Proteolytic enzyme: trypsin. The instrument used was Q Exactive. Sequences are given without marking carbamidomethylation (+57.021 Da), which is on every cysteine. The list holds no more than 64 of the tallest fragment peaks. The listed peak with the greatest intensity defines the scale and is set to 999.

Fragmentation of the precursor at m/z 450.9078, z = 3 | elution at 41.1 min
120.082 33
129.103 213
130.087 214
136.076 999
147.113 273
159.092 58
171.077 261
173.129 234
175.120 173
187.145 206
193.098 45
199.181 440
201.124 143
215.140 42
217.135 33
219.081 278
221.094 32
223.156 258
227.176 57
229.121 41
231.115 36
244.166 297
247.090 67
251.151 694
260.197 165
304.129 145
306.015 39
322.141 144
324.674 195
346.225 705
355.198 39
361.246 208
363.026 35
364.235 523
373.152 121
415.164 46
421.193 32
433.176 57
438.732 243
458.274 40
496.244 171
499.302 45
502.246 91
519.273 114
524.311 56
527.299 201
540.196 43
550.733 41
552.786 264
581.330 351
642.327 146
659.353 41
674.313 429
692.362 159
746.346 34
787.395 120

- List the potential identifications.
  {"HLLYDQGYTIK": "99%"}

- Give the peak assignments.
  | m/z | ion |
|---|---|
| 129.103 | y1-H2O |
| 130.087 | y1-NH3 |
| 136.076 | imm. Y |
| 147.113 | y1 |
| 187.145 | TI-CO internal |
| 193.098 | GY-CO internal |
| 199.181 | LL-CO internal |
| 215.140 | TI internal |
| 221.094 | GY internal |
| 223.156 | a2 |
| 227.176 | LL internal |
| 251.151 | b2 |
| 260.197 | y2 |
| 304.129 | GYT-H2O internal |
| 322.141 | GYT internal |
| 346.225 | b3-H2O |
| 355.198 | y6 2+ |
| 361.246 | y3 |
| 364.235 | b3 |
| 499.302 | a4 |
| 524.311 | y4 |
| 527.299 | b4 |
| 581.330 | y5 |
| 642.327 | b5 |
| 692.362 | y6-NH3 |

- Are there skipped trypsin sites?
  Missed sites: 0.

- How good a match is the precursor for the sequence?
  Theory gives m/z 450.9066; the error is then +2.7 ppm.

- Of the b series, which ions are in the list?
  b2, b3, b4 and b5.